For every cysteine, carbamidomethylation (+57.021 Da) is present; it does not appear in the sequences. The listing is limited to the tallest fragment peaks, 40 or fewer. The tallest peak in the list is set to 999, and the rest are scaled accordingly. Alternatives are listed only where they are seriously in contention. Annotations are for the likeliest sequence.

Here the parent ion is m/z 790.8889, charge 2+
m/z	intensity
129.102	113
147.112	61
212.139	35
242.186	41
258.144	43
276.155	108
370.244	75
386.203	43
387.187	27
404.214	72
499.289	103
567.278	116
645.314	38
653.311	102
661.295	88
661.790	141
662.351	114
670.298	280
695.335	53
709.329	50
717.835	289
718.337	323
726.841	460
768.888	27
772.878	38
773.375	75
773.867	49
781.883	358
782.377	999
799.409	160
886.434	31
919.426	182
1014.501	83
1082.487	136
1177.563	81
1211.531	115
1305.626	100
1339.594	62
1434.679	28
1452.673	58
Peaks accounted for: y1-H2O (129.10), y1 (147.11), b2 (242.19), y2-H2O (258.14), y2 (276.16), b3 (370.24), y3-H2O (386.20), y3-NH3 (387.19), y3 (404.21), b4 (499.29), y4 (567.28), b10++ (653.31), y10-H2O++ (661.30), y10-NH3++ (661.79), b5 (662.35), y10++ (670.30), y5 (695.34), b11-NH3++ (709.33), b11++ (717.84), b11++ isotope (718.34), y11++ (726.84), parent-H2O++ (781.88), b6 (799.41), b7 (886.43), y7 (919.43), b8 (1014.50), y8 (1082.49), b9 (1177.56), y9 (1211.53), b10 (1305.63), y10 (1339.59), y11 (1452.67)
Ranking:
#1 KLQEYHSQYQEK (firm)
Mods: none
Molecular formula: C70H105N19O23
Calculated monoisotopic mass: 1579.7631 Da
Matched intensity: 76%
Backbone bonds with an ion: 11 of 11
Precursor neutral mass: 1579.763 Da

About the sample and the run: Which fragmentation method? HCD. Source: synthetic peptides.